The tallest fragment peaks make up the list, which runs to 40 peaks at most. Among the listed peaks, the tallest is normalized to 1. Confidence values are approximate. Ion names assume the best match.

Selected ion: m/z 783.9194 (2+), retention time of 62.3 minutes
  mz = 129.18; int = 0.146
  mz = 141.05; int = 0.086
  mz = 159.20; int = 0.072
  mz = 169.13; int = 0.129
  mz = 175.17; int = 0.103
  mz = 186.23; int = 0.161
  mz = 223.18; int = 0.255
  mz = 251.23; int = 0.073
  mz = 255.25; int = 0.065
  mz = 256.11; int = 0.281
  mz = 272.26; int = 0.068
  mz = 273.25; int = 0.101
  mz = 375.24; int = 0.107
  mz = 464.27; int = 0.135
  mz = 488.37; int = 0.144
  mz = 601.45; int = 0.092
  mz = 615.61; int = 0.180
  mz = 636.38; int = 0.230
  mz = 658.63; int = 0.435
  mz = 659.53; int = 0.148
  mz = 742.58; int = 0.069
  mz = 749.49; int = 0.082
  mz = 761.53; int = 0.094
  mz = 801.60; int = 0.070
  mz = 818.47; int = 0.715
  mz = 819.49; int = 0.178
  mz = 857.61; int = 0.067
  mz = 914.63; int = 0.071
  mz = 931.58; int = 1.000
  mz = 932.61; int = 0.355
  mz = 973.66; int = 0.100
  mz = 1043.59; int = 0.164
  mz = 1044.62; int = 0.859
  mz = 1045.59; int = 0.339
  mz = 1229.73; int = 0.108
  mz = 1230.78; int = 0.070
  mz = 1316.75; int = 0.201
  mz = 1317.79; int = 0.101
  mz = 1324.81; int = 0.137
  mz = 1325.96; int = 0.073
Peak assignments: {"175.17": "y1", "223.18": "a2", "251.23": "b2", "375.24": "y3", "488.37": "y4", "601.45": "y5", "615.61": "y10++", "636.38": "b5", "658.63": "y6 or y11++", "749.49": "b6", "801.60": "y7-NH3", "818.47": "y7", "819.49": "y7 isotope", "914.63": "y8-NH3", "931.58": "y8", "932.61": "y8 isotope", "1044.62": "y9", "1045.59": "y9 isotope", "1229.73": "y10", "1230.78": "y10 isotope", "1316.75": "y11", "1317.79": "y11 isotope"}
Interpretation: SYSK[Carbamidomethyl]LLC[Carbamidomethyl]GLLAER - 90%
Modifications: carbamidomethylation on K4 and carbamidomethylation on C7 | Elemental formula: C68H115N19O21S | Precursor error: +0.4 ppm | Share of listed intensity explained: 73%

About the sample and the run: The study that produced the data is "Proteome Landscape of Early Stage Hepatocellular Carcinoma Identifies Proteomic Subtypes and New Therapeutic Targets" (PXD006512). The biological material was derived from Homo sapiens. Proteolytic enzyme: trypsin. The instrument in this experiment was Orbitrap Fusion; ions were fragmented by HCD. Fragment masses are of low resolution, good to about 0.5 m/z.